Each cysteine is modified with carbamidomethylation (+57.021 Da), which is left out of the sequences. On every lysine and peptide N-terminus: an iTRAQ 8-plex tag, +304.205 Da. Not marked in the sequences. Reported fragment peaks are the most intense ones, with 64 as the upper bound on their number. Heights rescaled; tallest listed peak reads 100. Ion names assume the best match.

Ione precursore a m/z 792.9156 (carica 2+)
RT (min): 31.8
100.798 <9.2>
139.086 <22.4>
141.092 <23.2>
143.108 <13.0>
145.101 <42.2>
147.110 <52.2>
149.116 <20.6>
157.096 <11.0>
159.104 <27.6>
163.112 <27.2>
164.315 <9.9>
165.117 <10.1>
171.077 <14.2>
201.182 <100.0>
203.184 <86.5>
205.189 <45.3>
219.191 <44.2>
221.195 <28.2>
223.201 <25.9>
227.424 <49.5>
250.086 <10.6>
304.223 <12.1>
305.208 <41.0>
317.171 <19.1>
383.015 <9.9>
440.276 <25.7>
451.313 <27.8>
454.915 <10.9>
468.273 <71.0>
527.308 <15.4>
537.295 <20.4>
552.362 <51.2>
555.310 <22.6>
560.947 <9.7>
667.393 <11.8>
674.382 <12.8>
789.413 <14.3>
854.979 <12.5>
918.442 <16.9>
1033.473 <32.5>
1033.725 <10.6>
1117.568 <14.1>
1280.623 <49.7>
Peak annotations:
m/z 451.313: y1+ +K
m/z 552.362: y2+ +T
m/z 667.393: y3+ +D
m/z 1117.568: y7+
m/z 468.273: b1+ +Y
m/z 555.310: b2+ +S
m/z 789.413: b4+ +FS
m/z 918.442: b5+ +E
m/z 1033.473: b6+ +D
m/z 537.295: b2-H2O+
m/z 440.276: a1+
m/z 527.308: a2+
m/z 674.382: a3+
m/z 305.208: whole tag
Top hit: YSFSEDTK (99%)
PTMs: only the fixed ones | Elemental formula: C57[13C]14H109N15[15N]2O23 | Share of listed intensity explained: 32% | Cleavages seen: 6 of 7

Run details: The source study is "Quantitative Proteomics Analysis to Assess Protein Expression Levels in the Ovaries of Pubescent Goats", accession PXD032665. The material is from Capra hircus. Experimental condition: strain: Anhui white goat; material: ovary; itraq mix: prepubertal and pubertal ovaries. Digestion protease: trypsin. Mass spectrometer: Q Exactive HF.